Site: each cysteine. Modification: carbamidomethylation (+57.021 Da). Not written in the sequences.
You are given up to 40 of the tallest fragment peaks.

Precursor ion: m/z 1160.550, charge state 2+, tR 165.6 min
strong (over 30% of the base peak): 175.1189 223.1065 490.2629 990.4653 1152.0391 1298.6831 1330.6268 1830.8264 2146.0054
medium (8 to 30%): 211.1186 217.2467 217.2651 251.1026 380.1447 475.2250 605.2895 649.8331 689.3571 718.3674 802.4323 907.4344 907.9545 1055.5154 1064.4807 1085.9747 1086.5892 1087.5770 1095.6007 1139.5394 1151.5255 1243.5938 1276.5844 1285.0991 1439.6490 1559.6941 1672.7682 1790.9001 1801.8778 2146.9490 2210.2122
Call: AREYQLNDSAQYYLDSLDR
Assignment confidence: firm
Other contenders: n/a
Calculated mass: 2319.0768 Da
Matched intensity: 55%
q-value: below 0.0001
Protein match: Guanine nucleotide-binding protein G(o) subunit alpha (gnao1a, F8W442)
Location: 144-162
Organism: Danio rerio
Order not shown by the fragments: A1-Q5, N7-D8, A10-Q11, S16-D18
Peak annotations: 175.12 y1, 211.12 b2-NH3, 490.26 y4, 605.29 y5, 718.37 y6, 990.47 b8, 1064.48 b18-H2O^2, 1151.53 precursor-H2O^2, 1152.04 precursor-NH3^2, 1243.59 y10, 1276.58 b11, 1330.63 y11, 1439.65 b12, 1559.69 y13, 1672.77 y14, 1830.83 b15

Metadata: Organism(s): Danio rerio. Sample conditions: material: whole brain homogenate. Protease: trypsin. MS/MS acquired on Q Exactive.